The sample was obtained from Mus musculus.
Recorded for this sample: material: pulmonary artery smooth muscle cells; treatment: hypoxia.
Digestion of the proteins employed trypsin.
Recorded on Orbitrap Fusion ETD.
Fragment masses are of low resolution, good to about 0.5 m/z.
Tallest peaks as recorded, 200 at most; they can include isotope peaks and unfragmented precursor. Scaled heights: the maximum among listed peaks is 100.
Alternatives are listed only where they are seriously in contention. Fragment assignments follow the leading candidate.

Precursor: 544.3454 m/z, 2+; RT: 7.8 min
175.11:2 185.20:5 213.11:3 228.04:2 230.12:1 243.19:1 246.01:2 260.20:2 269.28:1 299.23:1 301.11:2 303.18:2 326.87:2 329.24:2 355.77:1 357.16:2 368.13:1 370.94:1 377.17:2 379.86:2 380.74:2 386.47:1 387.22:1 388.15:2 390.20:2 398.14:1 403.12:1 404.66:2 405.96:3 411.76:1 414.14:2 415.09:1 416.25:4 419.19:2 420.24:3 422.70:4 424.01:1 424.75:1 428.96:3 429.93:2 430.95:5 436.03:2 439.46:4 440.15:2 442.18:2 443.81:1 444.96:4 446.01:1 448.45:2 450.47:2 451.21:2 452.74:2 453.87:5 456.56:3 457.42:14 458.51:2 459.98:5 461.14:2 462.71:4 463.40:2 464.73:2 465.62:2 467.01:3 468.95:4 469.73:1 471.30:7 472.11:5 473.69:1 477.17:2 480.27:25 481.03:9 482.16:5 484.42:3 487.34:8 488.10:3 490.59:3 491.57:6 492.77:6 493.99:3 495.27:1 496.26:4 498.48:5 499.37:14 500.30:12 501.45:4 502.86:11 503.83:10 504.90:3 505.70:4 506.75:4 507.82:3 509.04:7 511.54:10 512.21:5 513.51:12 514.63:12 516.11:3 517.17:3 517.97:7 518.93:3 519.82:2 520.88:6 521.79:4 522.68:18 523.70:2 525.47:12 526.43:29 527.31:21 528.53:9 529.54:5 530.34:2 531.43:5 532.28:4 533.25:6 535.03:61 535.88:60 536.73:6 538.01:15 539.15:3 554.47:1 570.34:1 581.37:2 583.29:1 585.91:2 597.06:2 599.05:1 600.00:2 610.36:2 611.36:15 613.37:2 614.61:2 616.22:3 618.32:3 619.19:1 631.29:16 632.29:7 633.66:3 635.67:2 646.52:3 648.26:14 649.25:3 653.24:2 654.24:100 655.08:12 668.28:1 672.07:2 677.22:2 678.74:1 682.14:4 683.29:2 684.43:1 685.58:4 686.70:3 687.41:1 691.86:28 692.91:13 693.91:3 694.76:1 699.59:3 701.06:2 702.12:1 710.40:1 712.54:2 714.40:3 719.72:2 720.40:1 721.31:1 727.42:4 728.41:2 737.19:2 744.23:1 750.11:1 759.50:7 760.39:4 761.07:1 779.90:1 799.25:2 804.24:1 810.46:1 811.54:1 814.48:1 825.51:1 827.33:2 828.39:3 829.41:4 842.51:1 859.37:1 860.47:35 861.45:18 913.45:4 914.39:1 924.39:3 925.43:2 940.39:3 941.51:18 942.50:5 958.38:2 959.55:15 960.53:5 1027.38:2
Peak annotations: 260.20 (y2 +IK), 631.29 (y6), 759.50 (y7 +K), 860.47 (y8 +T), 959.55 (y9 +V), 480.27 (y9++), 228.04 (b2 +KV), 329.24 (b3 +T), 457.42 (b4 +K), 727.42 (b7 +GNV), 828.39 (b8 +T), 941.51 (b9 +I), 496.26 (b5-H2O), 611.36 (b6-NH3), 535.03 (precursor-H2O++), 458.51 (b4 isotope), 632.29 (y6 isotope), 728.41 (b7 isotope), 760.39 (y7 isotope), 861.45 (y8 isotope), 960.53 (y9 isotope)
Proposed peptide: KVTKGNVTIK
ID confidence: 99%
Theoretical neutral mass: 1086.6761 Da; Precursor error: +0.1 ppm; Taxon: Mus musculus; Observed mass: 1086.676 Da; Residues whose order the peaks leave open: G5-V7